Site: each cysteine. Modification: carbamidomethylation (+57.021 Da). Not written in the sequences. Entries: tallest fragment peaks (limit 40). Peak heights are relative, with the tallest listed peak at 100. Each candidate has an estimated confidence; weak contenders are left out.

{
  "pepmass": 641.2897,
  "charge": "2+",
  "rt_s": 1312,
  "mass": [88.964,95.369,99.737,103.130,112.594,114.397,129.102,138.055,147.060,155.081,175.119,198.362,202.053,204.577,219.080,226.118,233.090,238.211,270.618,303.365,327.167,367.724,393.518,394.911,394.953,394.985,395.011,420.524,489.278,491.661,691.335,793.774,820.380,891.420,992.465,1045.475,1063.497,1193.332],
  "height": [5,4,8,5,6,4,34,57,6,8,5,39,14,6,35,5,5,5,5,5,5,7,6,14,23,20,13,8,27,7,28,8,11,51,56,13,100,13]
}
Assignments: y1 +R (175.119) | y4 +NSL (489.278) | y6 +SD (691.335) | y7 +E (820.380) | y8 +A (891.420) | y9 +T (992.465) | y10 +A (1063.497) | b2 +AM(ox) (219.080) | b2-CH4SO (155.081) | b3-CH4SO (226.118) | b4-CH4SO (327.167)
Best match: AM(ox)ATAESDNSLR (very strong)
Chemical formula: C49H84N16O22S
Calculated monoisotopic mass: 1280.5667 Da
Share of listed intensity explained: 50%
Backbone bonds with an ion: 7 of 11
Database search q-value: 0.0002
Observed mass: 1280.565 Da
Order taken from the database: A1-M2, S7-D8, N9-L11

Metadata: The sample was sourced from Schistosoma mansoni. Sample details: material: esophageal fragment of adult worm; time: adult, 45 days after mouse infection. Protease: trypsin. Instrument used: Q Exactive HF.